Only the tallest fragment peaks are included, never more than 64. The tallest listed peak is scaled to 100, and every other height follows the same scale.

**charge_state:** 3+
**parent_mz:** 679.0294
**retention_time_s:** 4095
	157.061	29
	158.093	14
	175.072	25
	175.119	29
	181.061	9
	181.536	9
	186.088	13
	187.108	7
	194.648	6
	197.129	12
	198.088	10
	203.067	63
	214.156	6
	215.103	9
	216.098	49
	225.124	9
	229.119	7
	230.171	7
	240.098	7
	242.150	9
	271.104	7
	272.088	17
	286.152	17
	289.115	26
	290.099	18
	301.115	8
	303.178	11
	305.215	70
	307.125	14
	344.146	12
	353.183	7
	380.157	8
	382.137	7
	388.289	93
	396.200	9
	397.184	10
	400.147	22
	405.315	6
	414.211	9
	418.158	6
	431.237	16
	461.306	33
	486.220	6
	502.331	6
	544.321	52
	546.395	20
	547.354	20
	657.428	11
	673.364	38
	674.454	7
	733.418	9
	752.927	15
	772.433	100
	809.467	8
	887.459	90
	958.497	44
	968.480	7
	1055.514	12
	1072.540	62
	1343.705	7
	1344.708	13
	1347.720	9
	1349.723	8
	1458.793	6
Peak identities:
mz,ion
175.119,y_1 +R
303.178,y_2 +Q
431.237,y_3 +Q
544.321,y_4 +L
673.364,y_5 +E
772.433,y_6 +V
887.459,y_7 +D
958.497,y_8 +A
1072.540,y_9 +N
752.927,y_10^2 +K(+304.21)
809.467,y_11^2 +L
203.067,b_2 +SD
290.099,b_3 +S
418.158,b_4 +Q
158.093,y_1-NH3
286.152,y_2-NH3
414.211,y_3-NH3
1055.514,y_9-NH3
272.088,b_3-H2O
400.147,b_4-H2O
1344.708,b_10-H2O
175.072,a_2
186.088,NA internal
187.108,DV-CO internal
198.088,SQ-H2O internal
214.156,QL-CO internal
215.103,DV internal
216.098,SQ internal
229.119,VE internal
242.150,QL internal
301.115,NAD internal
344.146,DVE internal
546.395,LK(+304.21) internal
547.354,K(+304.21)N internal
674.454,QLK(+304.21) internal
733.418,K(+304.21)NAD internal
305.215,intact tag
Plausible peptides:
* SDSQLK(+304.21)NADVELQQR (confidence 99%)
Modified residues: a TMTpro tag on K6
Elemental formula: C78[13C]7H144N24[15N]2O31
Error: -0.1 ppm
Intensity explained: 72%
Bonds covered: 13 of 14
From protein: AP-2 complex subunit alpha-2 (Ap2a2, P17427)
Protein positions: 564-578
Neutral mass: 2034.066 Da

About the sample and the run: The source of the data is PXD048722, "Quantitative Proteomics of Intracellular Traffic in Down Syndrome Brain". Source species: Mus musculus. Sample conditions: strain: Ts65Dn x B6C3F1 offspring; material: cerebral cortex synaptic fraction; extract: Triton-insoluble synaptic fraction. The protein sample was treated with trypsin for digestion. The mass spectrometer used for acquisition was Orbitrap Fusion.